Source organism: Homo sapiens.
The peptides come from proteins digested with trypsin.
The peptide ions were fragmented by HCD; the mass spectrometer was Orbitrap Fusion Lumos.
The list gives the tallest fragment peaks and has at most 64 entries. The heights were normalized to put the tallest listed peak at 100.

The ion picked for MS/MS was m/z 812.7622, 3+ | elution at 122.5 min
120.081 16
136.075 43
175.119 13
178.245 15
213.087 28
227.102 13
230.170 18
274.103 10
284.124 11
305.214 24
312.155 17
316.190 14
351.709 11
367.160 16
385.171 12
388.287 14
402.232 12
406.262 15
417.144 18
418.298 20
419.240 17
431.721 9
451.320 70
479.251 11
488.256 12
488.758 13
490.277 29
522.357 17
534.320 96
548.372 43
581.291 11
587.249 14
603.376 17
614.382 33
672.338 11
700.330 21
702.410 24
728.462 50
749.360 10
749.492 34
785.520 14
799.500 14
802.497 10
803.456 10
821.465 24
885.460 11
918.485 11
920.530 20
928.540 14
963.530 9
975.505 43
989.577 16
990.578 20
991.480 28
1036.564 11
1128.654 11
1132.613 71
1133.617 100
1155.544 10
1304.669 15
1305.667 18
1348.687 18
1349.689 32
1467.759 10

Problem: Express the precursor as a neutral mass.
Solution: The calculation (m/z − 1.00728) × 3 returns 2435.265 Da.

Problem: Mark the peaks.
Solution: y1+ = 175.119, y3+ = 419.240, y4+ = 490.277, y7+ = 821.465, y8+ = 920.530, y10+ = 1132.613, y12+ = 1348.687, b1+ = 406.262, b2+ = 534.320, b4+ = 702.410, b5+ = 803.456, b6+ = 918.485, b7+ = 975.505, b10+ = 1304.669, a3+ = 603.376, internal-TDG = 274.103, internal-PDV = 312.155, internal-PATD = 385.171, imm(F) = 120.081, intact tag = 305.214, b10+ isotope = 1305.667

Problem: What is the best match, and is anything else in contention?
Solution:
1. (tmtpro)-TQPATDGLSEPDVFAIAPFR 99%

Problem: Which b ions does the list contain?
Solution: b1, b2, b4, b5, b6, b7 and b10.